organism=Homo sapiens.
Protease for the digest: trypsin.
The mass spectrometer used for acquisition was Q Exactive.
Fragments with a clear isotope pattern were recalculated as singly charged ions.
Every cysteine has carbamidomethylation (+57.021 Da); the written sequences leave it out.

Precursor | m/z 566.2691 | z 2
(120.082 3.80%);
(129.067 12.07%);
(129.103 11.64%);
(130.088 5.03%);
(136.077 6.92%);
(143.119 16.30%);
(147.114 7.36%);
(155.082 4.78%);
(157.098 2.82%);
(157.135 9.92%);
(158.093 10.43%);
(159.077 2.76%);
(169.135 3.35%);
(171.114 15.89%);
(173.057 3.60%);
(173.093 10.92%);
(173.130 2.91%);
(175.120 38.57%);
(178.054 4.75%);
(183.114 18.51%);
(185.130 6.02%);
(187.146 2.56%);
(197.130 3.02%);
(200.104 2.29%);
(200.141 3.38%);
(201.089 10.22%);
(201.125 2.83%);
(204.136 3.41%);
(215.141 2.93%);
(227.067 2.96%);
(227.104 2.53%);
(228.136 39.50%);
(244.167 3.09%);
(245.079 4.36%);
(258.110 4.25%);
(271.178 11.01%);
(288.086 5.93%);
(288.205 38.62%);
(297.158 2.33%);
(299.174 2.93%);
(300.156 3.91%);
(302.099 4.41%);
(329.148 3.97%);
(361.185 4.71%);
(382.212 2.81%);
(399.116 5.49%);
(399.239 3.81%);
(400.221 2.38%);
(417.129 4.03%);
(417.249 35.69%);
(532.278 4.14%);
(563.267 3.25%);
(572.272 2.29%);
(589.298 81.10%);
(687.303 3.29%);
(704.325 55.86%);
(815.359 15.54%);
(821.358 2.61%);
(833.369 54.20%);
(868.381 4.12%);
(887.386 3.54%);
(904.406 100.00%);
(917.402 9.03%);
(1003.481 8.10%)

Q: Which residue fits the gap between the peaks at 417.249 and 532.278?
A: The gap comes to 115.029. The residue that fits is aspartate (D), residue mass 115.027.

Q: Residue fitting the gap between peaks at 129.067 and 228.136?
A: A difference of 99.069 is observed; it matches valine (V), residue mass 99.068.

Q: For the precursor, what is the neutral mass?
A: 1130.524 Da, found by subtracting 1.00728 from the m/z and multiplying the difference by 2.

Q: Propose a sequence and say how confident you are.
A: GAVAEDGDELR, 99%

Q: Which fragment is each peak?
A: 175.120 (y1 +R); 288.205 (y2 +L); 417.249 (y3 +E); 532.278 (y4 +D); 589.298 (y5 +G); 704.325 (y6 +D); 833.369 (y7 +E); 904.406 (y8 +A); 1003.481 (y9 +V); 129.067 (b2 +GA); 228.136 (b3 +V); 299.174 (b4 +A); 158.093 (y1-NH3); 271.178 (y2-NH3); 399.239 (y3-H2O); 400.221 (y3-NH3); 572.272 (y5-NH3); 687.303 (y6-NH3); 815.359 (y7-H2O); 887.386 (y8-NH3); 200.141 (a3); 143.119 (internal-AV-CO); 171.114 (internal-AV); 173.057 (internal-DG); 173.093 (internal-AE-CO); 201.089 (internal-AE); 227.067 (internal-ED-H2O); 245.079 (internal-ED); 288.086 (internal-DGD); 300.156 (internal-VAE); 302.099 (internal-EDG); 417.129 (internal-EDGD)

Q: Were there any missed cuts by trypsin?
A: It has none.

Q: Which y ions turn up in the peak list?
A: y1, y2, y3, y4, y5, y6, y7, y8 and y9.

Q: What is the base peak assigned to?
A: You are looking at y8 at m/z 904.406, which corresponds to the last 8 residues (AEDGDELR), charge 1+.